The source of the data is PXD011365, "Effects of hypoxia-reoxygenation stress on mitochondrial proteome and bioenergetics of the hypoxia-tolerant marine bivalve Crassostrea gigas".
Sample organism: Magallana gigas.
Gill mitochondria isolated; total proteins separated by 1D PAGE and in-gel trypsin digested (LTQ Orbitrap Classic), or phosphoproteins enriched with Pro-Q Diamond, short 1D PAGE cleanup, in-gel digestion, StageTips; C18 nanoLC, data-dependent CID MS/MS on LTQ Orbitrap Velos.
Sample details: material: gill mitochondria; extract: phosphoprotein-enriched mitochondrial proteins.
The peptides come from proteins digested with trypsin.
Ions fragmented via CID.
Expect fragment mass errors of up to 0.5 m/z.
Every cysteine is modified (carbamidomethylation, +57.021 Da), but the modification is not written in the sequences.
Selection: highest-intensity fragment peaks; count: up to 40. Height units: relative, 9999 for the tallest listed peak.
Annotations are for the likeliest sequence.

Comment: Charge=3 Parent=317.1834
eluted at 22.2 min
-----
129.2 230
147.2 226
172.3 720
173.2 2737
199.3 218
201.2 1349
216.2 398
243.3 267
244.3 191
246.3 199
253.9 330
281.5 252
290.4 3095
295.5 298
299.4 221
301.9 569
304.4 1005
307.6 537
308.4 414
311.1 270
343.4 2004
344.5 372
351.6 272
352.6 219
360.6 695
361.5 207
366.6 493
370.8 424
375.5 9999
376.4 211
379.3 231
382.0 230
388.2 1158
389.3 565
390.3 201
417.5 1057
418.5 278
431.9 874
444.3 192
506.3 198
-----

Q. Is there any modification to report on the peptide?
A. No, there is none to report.

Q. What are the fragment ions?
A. 147.2 y1; 343.4 y3; 506.3 y4; 375.5 y6^2+; 431.9 y7^2+; 201.2 b2; 444.3 b4; 304.4 b5^2+; 173.2 a2

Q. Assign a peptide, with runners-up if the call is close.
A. SLDKYPVK
Probability: 95%
Other contenders: none

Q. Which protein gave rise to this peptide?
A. fumarate hydratase (CGI_10019072, K1QCF5), residues 400 to 407 (shared; other genes: 3).

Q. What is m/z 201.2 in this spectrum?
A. The peak at m/z 201.2 is assigned to b2, which represents the first 2 residues (SL), charge 1+.

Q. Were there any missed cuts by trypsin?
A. Cleavage was missed after K4, for a total of 1.

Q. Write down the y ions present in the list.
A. y1, y3, y4, y6 and y7.